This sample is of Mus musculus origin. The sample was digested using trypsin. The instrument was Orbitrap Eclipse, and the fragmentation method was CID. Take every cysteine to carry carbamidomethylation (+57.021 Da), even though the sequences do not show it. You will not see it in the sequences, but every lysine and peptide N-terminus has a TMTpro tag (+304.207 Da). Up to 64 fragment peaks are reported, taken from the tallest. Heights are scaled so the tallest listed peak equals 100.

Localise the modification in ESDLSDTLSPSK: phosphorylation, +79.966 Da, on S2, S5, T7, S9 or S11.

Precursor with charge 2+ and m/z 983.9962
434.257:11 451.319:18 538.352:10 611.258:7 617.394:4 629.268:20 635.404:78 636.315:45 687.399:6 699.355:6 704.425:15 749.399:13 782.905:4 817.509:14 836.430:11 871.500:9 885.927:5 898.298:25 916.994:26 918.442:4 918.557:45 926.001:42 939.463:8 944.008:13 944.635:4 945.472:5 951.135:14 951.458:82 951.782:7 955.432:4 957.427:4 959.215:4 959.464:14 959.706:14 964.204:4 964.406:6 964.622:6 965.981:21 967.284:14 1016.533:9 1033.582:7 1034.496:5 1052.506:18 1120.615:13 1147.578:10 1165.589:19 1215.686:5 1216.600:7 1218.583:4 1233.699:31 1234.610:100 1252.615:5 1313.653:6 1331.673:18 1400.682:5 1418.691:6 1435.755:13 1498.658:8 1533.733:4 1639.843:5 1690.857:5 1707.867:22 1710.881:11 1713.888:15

Modification site S9, peptide ESDLSDTLS[Phospho]PSK. When tested against b7 at 1052.506 and b8 at 1165.589, the placement at S9 holds and the placement at T7 does not. The observation of y2 at 538.352 and y3 at 635.404 is consistent with S9 and inconsistent with S11. The evidence from b6 at 951.458, b7 at 1052.506 and b8 at 1165.589 fits S9 and not S5.

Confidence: high, 99%
Explained peaks: [(434.26, "b1"), (451.32, "y1"), (538.35, "y2"), (617.39, "y3-H2O"), (635.40, "y3"), (636.32, "b3"), (704.43, "y4-H3PO4"), (749.40, "b4"), (817.51, "y5-H3PO4"), (836.43, "b5"), (918.56, "y6-H3PO4"), (951.46, "b6"), (1016.53, "y6"), (1033.58, "y7-H3PO4"), (1034.50, "b7-H2O"), (1052.51, "b7"), (1120.62, "y8-H3PO4"), (1147.58, "b8-H2O"), (1165.59, "b8"), (1218.58, "y8"), (1233.70, "y9-H3PO4"), (1234.61, "b9-H3PO4"), (1331.67, "y9"), (1418.69, "b11-H3PO4"), (1435.76, "y11-H3PO4"), (1498.66, "b11-H2O"), (1533.73, "y11")]